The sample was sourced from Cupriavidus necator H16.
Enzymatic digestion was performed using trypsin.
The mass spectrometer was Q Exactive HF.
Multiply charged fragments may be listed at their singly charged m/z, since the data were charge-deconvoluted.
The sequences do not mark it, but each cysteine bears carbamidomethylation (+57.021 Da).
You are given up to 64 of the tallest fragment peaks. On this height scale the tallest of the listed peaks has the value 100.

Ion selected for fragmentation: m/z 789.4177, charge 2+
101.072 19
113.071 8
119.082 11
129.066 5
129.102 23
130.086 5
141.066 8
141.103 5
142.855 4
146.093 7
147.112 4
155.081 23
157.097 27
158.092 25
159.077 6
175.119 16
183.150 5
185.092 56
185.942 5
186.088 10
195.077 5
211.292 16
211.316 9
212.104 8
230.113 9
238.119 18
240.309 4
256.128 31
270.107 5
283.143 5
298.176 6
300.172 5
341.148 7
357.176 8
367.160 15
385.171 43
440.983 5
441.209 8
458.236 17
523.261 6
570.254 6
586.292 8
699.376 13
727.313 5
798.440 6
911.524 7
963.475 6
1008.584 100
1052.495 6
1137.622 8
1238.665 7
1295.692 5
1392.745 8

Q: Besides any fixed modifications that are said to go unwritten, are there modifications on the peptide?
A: No, there is none to report.

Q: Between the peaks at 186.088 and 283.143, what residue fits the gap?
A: The distance between the peaks is 97.055, which fits the residue mass of proline (P), 97.053.

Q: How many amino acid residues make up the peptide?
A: 15 residues.

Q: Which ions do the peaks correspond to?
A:
175.119,y_1
458.236,y_4
586.292,y_5
699.376,y_6
798.440,y_7
911.524,y_8
1008.584,y_9
1137.622,y_10
1238.665,y_11
1295.692,y_12
1392.745,y_13
186.088,b_2
283.143,b_3
441.209,b_5
570.254,b_6
158.092,a_2
238.119,internal PGT-18
256.128,internal PGT
385.171,internal PGTE
101.072,Q immonium

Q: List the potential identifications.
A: NAPGTEPIVIQPGER (confident, 99%)

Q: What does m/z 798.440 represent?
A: The ion y_7 gives the peak at m/z 798.440; it corresponds to the last 7 residues (VIQPGER), charge 1+.

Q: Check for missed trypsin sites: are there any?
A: None present.